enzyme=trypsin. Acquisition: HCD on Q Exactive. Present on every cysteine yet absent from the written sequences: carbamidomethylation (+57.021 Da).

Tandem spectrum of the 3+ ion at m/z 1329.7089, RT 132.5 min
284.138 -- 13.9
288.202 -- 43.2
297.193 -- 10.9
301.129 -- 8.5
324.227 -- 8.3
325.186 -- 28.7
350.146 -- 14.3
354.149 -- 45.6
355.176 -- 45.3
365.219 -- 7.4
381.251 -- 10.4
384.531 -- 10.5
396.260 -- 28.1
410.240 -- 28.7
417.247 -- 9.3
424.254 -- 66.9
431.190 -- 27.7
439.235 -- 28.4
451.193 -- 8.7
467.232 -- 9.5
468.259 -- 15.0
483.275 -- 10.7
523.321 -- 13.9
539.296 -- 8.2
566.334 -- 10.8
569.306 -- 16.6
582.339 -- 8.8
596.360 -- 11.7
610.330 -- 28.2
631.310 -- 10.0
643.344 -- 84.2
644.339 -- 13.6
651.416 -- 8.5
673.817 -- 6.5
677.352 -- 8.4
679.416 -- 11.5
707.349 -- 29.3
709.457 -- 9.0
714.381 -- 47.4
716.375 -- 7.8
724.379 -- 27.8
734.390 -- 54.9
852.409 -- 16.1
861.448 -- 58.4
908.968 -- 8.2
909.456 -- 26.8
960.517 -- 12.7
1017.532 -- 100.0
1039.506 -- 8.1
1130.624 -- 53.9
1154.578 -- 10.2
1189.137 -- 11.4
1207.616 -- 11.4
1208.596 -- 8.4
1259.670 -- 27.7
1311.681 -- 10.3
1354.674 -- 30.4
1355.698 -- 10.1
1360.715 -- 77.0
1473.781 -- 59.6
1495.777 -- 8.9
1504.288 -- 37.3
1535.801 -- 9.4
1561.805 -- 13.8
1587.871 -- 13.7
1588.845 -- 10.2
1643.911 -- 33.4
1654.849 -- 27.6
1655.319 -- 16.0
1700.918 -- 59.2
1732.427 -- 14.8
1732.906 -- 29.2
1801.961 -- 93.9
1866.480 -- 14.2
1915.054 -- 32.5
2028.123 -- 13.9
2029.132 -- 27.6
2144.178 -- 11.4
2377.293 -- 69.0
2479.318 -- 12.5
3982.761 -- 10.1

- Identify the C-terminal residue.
  Arginine [R].

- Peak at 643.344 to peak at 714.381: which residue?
  Gap of 71.037 observed, consistent with residue mass 71.037 for alanine (A).

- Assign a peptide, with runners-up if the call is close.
  IAAPGIGVWN[Deamidated]PAFDVTPHDLITGGIITELGVFAPEELR
ID confidence: very high, 98%

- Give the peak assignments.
  288.202 (y_2), 325.186 (internal PGIG), 350.146 (internal PHD), 410.240 (b_5), 417.247 (y_3), 424.254 (internal PGIGV), 451.193 (internal TPHD), 523.321 (b_6), 631.310 (internal PAFDVT), 643.344 (y_5), 651.416 (a_8), 679.416 (b_8), 714.381 (y_6), 861.448 (y_7), 960.517 (y_8), 1017.532 (y_9), 1130.624 (y_10), 1189.137 (y_22^2+), 1259.670 (y_11), 1355.698 (b_27-H2O^2+), 1360.715 (y_12), 1473.781 (y_13), 1495.777 (y_28-NH3^2+), 1504.288 (y_28^2+), 1561.805 (y_29^2+), 1643.911 (y_15), 1654.849 (y_30^2+), 1700.918 (y_16), 1732.906 (y_32^2+), 1801.961 (y_17), 1866.480 (y_35^2+), 1915.054 (y_18), 2028.123 (y_19), 2029.132 (y_19 13C), 2377.293 (y_22)

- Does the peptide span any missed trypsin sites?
  No missed sites.

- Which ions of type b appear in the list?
  b5, b6 and b8.